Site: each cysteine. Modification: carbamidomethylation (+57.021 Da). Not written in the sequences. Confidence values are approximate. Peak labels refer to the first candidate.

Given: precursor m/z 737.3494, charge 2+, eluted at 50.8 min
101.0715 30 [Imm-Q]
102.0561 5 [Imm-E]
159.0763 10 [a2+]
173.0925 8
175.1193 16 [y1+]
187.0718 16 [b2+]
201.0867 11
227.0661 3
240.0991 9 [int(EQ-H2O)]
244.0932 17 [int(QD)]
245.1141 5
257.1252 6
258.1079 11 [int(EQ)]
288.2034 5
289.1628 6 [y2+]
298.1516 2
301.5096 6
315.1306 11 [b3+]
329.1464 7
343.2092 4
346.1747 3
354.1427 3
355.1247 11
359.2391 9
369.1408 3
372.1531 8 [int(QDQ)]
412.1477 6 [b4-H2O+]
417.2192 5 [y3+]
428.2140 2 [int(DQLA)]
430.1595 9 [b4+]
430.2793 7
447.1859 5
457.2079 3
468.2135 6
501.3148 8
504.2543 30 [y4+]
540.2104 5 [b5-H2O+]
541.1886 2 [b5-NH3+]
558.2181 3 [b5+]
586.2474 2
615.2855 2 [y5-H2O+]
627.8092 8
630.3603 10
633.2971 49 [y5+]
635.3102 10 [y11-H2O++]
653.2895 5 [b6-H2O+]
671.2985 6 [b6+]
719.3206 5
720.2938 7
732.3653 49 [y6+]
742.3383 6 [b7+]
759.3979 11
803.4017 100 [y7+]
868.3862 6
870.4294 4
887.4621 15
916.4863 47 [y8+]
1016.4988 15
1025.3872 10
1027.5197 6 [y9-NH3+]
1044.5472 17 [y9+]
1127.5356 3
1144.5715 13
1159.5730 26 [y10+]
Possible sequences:
  GEQDQLAVQ(deam)SQNR (99%)
Elemental formula: C58H96N20O25; Precursor mass error: -0.9 ppm; Share of listed intensity explained: 70%; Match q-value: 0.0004; Order taken from the database: G1-E2

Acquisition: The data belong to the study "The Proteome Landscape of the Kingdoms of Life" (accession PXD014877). Conditions of this sample: organism: Gallus gallus; fraction: high-pH fraction 7. Proteolysis: trypsin. The fragmentation method was HCD, and the measurements were made on Q Exactive.